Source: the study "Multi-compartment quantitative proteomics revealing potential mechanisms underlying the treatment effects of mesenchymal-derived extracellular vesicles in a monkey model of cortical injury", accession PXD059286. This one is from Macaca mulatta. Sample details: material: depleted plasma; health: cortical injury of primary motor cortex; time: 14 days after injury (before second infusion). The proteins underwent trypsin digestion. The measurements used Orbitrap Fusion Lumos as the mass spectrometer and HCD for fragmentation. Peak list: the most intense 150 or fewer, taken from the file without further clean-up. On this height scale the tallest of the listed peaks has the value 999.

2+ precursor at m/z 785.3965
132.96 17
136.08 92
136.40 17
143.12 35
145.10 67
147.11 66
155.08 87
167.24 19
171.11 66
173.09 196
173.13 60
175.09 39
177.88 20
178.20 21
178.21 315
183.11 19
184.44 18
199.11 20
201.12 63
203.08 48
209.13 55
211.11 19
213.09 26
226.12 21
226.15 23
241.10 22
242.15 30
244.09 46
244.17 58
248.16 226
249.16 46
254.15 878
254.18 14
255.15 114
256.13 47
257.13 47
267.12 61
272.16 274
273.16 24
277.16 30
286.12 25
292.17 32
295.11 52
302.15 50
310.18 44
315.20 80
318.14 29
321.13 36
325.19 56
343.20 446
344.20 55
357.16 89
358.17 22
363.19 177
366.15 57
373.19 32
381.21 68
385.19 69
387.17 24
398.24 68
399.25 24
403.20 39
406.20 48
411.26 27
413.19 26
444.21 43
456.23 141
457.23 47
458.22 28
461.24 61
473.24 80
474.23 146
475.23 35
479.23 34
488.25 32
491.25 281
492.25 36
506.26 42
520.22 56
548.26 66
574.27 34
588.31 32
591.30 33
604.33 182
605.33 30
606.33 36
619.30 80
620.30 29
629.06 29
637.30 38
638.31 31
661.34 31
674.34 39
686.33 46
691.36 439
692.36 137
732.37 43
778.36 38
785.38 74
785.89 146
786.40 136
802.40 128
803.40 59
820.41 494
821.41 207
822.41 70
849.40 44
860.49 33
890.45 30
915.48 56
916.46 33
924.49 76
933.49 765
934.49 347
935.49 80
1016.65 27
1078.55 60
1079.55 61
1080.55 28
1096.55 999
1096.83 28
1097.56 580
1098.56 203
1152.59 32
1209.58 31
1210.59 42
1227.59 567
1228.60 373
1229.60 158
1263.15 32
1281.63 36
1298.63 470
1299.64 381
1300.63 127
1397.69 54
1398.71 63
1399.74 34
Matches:
1. ATVAMYLESLQDTK 0.99
Modifications: none | Calculated mass: 1568.7756 Da | Precursor mass error: +1.8 ppm | Share of listed intensity explained: 80% | Residues whose order the peaks leave open: A1-T2
Fragment annotation:
1096.55  y9
254.15  b3-H2O
933.49  y8
1097.56  y9 13C
1227.59  y10
820.41  y7
1298.63  y11
343.20  b4
691.36  y6
1299.64  y11 13C
1228.60  y10 13C
934.49  y8 13C
491.25  y4
272.16  b3
248.16  y2
821.41  y7 13C
1098.56  y9 13C2
173.09  b2
604.33  y5
363.19  y3
1229.60  y10 13C2
456.23  b5-H2O
692.36  y6 13C
802.40  y7-H2O
1300.63  y11 13C2
255.15  b3-H2O 13C
136.08  imm. Y
155.08  b2-H2O
619.30  b6-H2O
473.24  y4-H2O
315.20  a4
822.41  y7 13C2
145.10  a2
147.11  y1
171.11  int VA
1398.71  y12 13C
201.12  int TV
1079.55  b10
267.12  int MY-CO
173.13  int TV-CO
1078.55  y9-H2O
803.40  y7-H2O 13C
244.17  a3
366.15  int AMY
325.19  b4-H2O
915.48  y8-H2O
344.20  b4 13C
1397.69  y12
295.11  int MY
302.15  int VAM
203.08  int AM
406.20  int YLE
457.23  b5-H2O 13C
244.09  int QD
249.16  int YL-CO
444.21  int SLQD
732.37  b7-H2O
1210.59  y10-H2O 13C
403.20  int TVAM
175.09  int AM-CO
637.30  b6
492.25  y4 13C
143.12  int VA-CO
479.23  int AMYL
916.46  y8-NH3
1209.58  y10-H2O
605.33  y5 13C
242.15  int LQ
277.16  int YL
620.30  b6-H2O 13C
1080.55  b10 13C
458.22  int ESLQ
183.11  int TV-H2O